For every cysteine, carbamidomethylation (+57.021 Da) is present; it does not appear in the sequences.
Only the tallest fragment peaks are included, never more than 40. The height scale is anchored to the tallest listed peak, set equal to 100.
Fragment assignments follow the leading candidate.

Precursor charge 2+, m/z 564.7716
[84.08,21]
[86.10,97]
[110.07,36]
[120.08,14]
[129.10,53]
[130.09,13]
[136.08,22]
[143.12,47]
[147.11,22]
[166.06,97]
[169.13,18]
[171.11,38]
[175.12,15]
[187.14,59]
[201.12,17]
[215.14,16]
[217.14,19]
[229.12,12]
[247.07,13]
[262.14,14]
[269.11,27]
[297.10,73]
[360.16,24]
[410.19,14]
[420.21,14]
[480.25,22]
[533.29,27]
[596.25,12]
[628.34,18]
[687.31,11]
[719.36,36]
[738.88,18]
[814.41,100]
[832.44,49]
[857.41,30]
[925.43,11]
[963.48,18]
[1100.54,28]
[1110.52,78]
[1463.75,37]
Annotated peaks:
147.11: y1 +K
262.14: y2 +D
420.21: y4 +GT
533.29: y5 +L
719.36: y7 +AD
832.44: y8 +L
963.48: y9 +M
166.06: b1 +(+27.99)-H
297.10: b2 +M
410.19: b3 +L
596.25: b5 +AD
129.10: y1-H2O
130.09: y1-NH3
269.11: a2
143.12: int LG-CO
171.11: int LG
201.12: int DL-CO
229.12: int DL
84.08: immonium K-NH3
86.10: immonium L/I
110.07: immonium H
Call: (+27.99)-HMLADLGTDK
Probability correct: 0.90
Chemical formula: C47H77N13O17S
Precursor mass error: +0.5 ppm
Share of listed intensity explained: 57%
Cleavages seen: 7 of 9
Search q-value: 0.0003
Precursor neutral mass: 1127.529 Da

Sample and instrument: The material is from Arabidopsis thaliana. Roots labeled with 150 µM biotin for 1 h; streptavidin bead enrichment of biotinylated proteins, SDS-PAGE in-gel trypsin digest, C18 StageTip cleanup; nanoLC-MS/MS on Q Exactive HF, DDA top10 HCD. Sample conditions: strain: Col-0; material: root; treatment: biotin 150 µM, 1 h; extract: streptavidin pull-down of biotinylated proteins. Protein cleavage by trypsin. Spectra were acquired on Q Exactive HF. Fragment peaks have been charge-reduced to 1+ wherever their charge could be determined.